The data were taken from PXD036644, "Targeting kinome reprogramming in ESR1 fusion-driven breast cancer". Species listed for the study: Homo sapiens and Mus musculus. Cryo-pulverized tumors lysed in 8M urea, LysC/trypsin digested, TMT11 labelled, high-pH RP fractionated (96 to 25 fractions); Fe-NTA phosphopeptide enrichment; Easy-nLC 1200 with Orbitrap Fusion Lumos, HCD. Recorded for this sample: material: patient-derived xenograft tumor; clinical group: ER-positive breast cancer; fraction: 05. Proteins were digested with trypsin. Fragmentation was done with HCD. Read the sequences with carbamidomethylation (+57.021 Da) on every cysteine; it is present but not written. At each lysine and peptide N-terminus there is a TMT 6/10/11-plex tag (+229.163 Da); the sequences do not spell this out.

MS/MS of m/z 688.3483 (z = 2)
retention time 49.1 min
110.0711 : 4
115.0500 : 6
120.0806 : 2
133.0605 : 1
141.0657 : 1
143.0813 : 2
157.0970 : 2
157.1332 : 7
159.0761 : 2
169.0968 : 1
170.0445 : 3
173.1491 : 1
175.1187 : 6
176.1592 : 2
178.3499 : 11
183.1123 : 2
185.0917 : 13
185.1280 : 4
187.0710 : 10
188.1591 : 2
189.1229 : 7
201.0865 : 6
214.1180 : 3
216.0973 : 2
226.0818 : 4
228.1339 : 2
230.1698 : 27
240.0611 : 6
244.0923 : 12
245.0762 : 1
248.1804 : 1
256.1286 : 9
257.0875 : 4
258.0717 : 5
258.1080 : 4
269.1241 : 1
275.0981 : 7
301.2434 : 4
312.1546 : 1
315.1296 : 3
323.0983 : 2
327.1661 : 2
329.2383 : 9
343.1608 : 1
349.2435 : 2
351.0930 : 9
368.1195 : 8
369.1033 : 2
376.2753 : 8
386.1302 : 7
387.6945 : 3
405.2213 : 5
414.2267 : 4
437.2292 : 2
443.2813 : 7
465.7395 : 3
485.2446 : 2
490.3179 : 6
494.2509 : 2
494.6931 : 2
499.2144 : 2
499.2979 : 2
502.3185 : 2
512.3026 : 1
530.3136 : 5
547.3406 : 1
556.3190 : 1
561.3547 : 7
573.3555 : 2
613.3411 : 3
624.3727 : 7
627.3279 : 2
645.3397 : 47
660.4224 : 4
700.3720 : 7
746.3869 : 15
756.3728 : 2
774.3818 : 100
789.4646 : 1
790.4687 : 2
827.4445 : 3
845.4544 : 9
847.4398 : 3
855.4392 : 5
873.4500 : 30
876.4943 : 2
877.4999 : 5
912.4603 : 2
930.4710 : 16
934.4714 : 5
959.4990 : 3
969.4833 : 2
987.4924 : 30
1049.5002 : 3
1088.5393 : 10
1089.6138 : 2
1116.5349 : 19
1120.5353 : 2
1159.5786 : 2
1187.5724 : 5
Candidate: VNSDEVGGEALG - 0.99
PTMs: only the fixed ones
Calculated monoisotopic mass: 1374.6830 Da
Bonds covered: 10 of 11
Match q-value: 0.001
Observed mass: 1374.682 Da
Specificity: one end was not made by the enzyme
Residues whose order the peaks leave open: L11-G12
Assigned peaks:
internal GG	115.0500
internal VG	157.0970
internal AL-CO	157.1332
internal GE-CO	159.0761
internal AL	185.1280
internal GE	187.0710
y(2)+	189.1229
internal EA	201.0865
internal VGG	214.1180
internal GGE-H2O	226.0818
tag ion	230.1698
internal GGE	244.0923
internal DE	245.0762
internal GEA	258.1080
a(1)+	301.2434
internal GGEA	315.1296
b(1)+	329.2383
internal EVGG	343.1608
b(2)+	443.2813
a(3)+	502.3185
b(3)-H2O+	512.3026
b(3)+	530.3136
b(4)-H2O+	627.3279
b(4)+	645.3397
a(5)+	746.3869
b(5)-H2O+	756.3728
b(5)+	774.3818
a(6)+	845.4544
b(6)-H2O+	855.4392
b(6)+	873.4500
b(7)-H2O+	912.4603
b(7)+	930.4710
a(8)+	959.4990
b(8)-H2O+	969.4833
b(8)+	987.4924
a(9)+	1088.5393
b(9)+	1116.5349
a(10)+	1159.5786
b(10)+	1187.5724